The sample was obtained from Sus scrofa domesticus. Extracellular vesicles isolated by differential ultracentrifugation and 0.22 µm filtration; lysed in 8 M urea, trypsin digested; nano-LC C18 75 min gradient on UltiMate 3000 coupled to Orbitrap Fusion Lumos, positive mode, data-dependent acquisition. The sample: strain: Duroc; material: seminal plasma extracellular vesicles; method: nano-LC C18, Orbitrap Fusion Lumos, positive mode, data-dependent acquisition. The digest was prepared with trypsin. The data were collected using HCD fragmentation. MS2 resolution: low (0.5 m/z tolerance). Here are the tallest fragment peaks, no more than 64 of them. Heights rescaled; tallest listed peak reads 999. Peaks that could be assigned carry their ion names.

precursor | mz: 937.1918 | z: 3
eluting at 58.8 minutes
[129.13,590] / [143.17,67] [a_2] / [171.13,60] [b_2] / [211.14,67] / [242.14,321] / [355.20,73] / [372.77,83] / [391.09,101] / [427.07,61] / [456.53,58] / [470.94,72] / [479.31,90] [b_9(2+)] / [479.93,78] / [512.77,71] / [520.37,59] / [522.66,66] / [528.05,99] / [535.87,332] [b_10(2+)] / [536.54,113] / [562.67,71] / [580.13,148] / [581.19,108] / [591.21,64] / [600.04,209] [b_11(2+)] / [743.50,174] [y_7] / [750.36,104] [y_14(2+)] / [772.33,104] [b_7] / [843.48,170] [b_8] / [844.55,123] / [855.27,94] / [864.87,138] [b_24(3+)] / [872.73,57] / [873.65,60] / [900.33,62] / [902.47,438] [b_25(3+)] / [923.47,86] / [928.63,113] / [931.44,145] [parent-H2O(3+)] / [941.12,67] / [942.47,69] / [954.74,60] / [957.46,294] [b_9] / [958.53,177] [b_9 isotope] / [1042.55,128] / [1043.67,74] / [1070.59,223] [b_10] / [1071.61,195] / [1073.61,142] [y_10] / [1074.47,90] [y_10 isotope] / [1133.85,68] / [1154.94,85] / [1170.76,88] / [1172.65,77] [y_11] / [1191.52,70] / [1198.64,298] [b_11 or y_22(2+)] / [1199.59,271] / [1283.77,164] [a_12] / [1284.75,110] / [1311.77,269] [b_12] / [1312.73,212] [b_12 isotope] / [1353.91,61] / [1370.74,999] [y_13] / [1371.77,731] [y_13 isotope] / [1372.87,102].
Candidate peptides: {"AVSRNPFANIQLKPTVTNDRSAPLLS": "90%"}
Chemical formula: C123H205N37O38; Explained intensity: 57%